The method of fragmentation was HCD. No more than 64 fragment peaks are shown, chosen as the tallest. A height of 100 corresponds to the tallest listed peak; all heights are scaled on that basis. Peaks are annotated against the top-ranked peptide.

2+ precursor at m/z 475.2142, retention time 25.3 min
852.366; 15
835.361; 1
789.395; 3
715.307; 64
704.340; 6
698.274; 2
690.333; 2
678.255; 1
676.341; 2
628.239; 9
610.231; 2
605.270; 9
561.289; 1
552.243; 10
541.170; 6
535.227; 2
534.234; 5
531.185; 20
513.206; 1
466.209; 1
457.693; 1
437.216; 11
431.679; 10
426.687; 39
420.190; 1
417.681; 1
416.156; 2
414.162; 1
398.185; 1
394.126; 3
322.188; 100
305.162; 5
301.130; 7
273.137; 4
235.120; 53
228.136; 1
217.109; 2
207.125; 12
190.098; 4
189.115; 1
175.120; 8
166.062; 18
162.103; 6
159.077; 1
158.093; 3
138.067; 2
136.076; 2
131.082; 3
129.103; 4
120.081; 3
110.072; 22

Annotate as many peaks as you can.
175.120,y1
322.188,y2
437.216,y3
552.243,y4
715.307,y5
852.366,y6
426.687,y6++
235.120,b2
398.185,b3
513.206,b4
628.239,b5
158.093,y1-NH3
305.162,y2-NH3
420.190,y3-NH3
534.234,y4-H2O
698.274,y5-NH3
417.681,y6-H2O++
217.109,b2-H2O
610.231,b5-H2O
207.125,a2
466.209,precursor-H2O++
273.137,internal HY-CO
301.130,internal HY
394.126,internal YDD
416.156,internal HYD
531.185,internal HYDD
110.072,immonium H
120.081,immonium F
136.076,immonium Y

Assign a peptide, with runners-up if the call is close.
PHYDDFR
Reliability: very strong
Competing matches: none

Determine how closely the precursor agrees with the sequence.
Computed m/z 475.2118, giving +5.1 ppm error.